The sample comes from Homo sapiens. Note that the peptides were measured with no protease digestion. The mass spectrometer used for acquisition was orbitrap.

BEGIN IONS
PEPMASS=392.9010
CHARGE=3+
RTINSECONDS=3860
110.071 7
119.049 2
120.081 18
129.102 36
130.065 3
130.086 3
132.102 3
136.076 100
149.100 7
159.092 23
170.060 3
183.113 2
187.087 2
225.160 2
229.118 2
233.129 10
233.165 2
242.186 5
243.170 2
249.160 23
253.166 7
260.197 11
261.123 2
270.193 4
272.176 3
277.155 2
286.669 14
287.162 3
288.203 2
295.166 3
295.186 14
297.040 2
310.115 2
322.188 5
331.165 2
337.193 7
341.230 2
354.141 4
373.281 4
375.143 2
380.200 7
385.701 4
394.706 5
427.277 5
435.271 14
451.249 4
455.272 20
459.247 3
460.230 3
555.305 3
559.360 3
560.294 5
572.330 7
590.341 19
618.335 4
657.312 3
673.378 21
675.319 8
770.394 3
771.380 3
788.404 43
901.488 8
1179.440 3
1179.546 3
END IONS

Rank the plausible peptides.
IRANYWLKL [0.99]

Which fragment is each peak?
y1+ 132.102, y2+ 260.197, y3+ 373.281, y4+ 559.360, b2+ 270.193, b3+ 341.230, b4+ 455.272, b5+ 618.335, y2-H2O+ 242.186, y2-NH3+ 243.170, b2-NH3+ 253.166, a4+ 427.277, a5+ 590.341, Imm-Y 136.076, Imm-W 159.092
Probable second peptide in the scan: IYLDTHFRL/3 at m/z 393.22, with b2+ 277.155, y2+ 288.203, y3+ 435.271, y4+ 572.330, y5+ 673.378, y6+ 788.404, y7+ 901.488